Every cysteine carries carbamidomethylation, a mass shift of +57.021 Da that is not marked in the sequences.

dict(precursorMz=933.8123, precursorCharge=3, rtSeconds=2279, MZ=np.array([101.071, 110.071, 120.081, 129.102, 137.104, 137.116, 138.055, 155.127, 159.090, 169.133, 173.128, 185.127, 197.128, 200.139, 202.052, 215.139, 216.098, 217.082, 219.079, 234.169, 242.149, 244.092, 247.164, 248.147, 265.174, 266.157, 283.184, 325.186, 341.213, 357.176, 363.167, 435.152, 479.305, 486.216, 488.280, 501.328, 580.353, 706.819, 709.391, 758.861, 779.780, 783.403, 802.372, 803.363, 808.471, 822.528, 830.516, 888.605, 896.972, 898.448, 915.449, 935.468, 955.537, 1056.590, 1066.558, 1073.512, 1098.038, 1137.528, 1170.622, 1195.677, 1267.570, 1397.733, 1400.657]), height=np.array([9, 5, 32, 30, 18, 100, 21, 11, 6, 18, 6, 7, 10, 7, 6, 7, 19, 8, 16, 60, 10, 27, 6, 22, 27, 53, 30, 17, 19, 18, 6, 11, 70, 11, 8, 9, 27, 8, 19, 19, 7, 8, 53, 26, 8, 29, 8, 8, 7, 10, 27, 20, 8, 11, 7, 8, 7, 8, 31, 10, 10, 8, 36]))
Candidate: AM[Oxidation]DTPK[Label:13C(6)15N(2)]PAVSDEK[Label:13C(6)15N(2)]NINTFVETPVQK[Label:13C(6)15N(2)], confident
Modified residues: oxidation on M2, a heavy SILAC label on K6, a heavy SILAC label on K13 and a heavy SILAC label on K25
Precursor mass error: -2.6 ppm
Cleavages seen: 16 of 24
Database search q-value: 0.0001
Taxon: Homo sapiens
Peak assignments:
  137.12 y1-H2O
  479.31 y4
  266.16 y2-NH3
  120.08 immonium F
  1170.62 y10
  283.18 y2
  265.17 y2-H2O
  580.35 y5
  935.47 b9
  758.86 b14++
  709.39 y6
  325.19 internal PVQ
  219.08 b2
  155.13 y1
  435.15 b4
  1056.59 y9
  501.33 internal PK[Label:13C(6)15N(2)]PAV
  101.07 immonium Q
  1137.53 b11
  955.54 y8
  1397.73 y12
  808.47 y7
  1066.56 y19++
  363.17 internal NTF

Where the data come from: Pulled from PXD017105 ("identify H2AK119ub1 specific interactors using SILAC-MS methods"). The origin of the sample is Homo sapiens. Proteins were cut into peptides with trypsin. Spectra were acquired by HCD fragmentation; the instrument was Q Exactive.